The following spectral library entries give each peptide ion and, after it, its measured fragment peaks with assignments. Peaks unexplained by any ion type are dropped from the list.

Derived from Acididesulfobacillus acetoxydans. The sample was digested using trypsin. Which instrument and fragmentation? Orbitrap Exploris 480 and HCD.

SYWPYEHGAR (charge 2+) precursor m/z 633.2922
110.07 [6](imm H) 136.08 [14](imm Y) 159.09 [78](imm W) 175.12 [13](y1+) 223.11 [18](a2+)
233.13 [3](int(PY-CO)) 251.11 [8](b2+) 261.13 [3](int(PY)) 303.18 [3](y3+) 415.20 [26](y7++)
437.19 [4](b3+) 440.24 [11](y4+) 499.73 [23](y8-NH3++) 508.24 [12](y8++) 569.28 [7](y5+)
732.35 [13](y6+) 812.39 [4](y7-NH3+) 829.40 [100](y7+) 1015.47 [12](y8+)
Assignment confidence: 99%

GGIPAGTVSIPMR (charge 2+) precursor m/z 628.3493
175.12 [28](y1+) 200.14 [5](a3+) 226.12 [14](int(PAG)) 228.13 [8](b3+) 327.17 [12](int(PAGT))
386.19 [7](y3-NH3+) 403.22 [23](y3+) 505.78 [28](y10-H2O++) 514.78 [100](y10++) 516.30 [8](y4+)
603.33 [37](y5+) 702.40 [31](y6+) 803.44 [15](y7+) 860.47 [72](y8+) 931.51 [42](y9+)
1010.55 [6](y10-H2O+) 1028.56 [59](y10+)
Assignment confidence: 99%

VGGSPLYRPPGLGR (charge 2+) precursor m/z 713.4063
129.10 [50](a2+) 136.08 [7](imm Y) 155.08 [5](int(PG)) 157.10 [12](b2+) 158.09 [5](y1-NH3+)
175.12 [37](y1+) 183.15 [10](int(PL-CO)) 211.15 [10](int(PL)) 214.12 [7](b3+) 232.14 [7](y2+)
273.16 [7](a4+) 283.14 [6](b4-H2O+) 301.15 [19](b4+) 511.29 [9](b6+) 554.82 [45](y10-NH3++)
563.33 [23](y10++) 579.33 [13](y6-NH3+) 596.35 [100](y6+) 598.34 [6](y11-NH3++) 606.85 [7](y11++)
704.90 [77](p-NH3++) 735.43 [24](y7-NH3+) 802.47 [9](a8+) 830.45 [45](b8+) 898.50 [34](y8-NH3+)
1108.64 [44](y10-NH3+) 1251.69 [28](b13+) 1269.70 [18](y12+) 1309.72 [9](y13-NH3+)
Assignment confidence: 99%

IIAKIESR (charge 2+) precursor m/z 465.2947
175.12 [20](y1+) 185.13 [7](int(IA)) 199.18 [53](a2+) 200.14 [11](int(AK)) 227.18 [22](b2+)
262.15 [15](y2+) 316.69 [8](y5++) 352.21 [21](y6++) 391.20 [9](y3+) 408.75 [14](y7++)
504.28 [29](y4+) 632.38 [27](y5+) 703.41 [100](y6+) 816.50 [9](y7+)
Assignment confidence: 99%